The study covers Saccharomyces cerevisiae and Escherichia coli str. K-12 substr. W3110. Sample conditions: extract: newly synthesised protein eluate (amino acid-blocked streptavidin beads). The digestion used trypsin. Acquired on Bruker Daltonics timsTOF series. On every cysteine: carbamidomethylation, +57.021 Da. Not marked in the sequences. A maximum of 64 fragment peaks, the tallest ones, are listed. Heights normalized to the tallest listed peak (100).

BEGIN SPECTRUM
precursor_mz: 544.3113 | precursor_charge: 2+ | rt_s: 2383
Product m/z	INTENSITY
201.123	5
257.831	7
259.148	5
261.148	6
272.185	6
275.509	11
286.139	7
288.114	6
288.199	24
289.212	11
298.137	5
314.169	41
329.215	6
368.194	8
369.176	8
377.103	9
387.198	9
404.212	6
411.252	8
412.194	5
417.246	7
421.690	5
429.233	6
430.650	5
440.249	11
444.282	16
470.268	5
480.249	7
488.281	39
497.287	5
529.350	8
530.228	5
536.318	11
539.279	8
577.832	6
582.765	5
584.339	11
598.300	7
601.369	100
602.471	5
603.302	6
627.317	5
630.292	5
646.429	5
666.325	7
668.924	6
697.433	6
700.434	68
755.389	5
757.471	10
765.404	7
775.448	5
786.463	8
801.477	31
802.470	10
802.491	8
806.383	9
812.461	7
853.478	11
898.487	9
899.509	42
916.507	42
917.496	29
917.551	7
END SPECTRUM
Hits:
  GIDTVLAELR via the M+1 peak (90%)
Modifications: none | Formula: C47H83N13O16 | Explained intensity: 49% | Order not shown by the fragments: G1-I2, L9-R10
Annotation: 201.123: int. TV, 286.139: b3, 288.199: y2, 314.169: int. LAE, 369.176: b4-H2O, 417.246: y3, 429.233: int. IDTV, 470.268: y4-H2O, 488.281: y4, 584.339: y5-NH3, 601.369: y5, 700.434: y6, 801.477: y7, 898.487: y8-H2O, 916.507: y8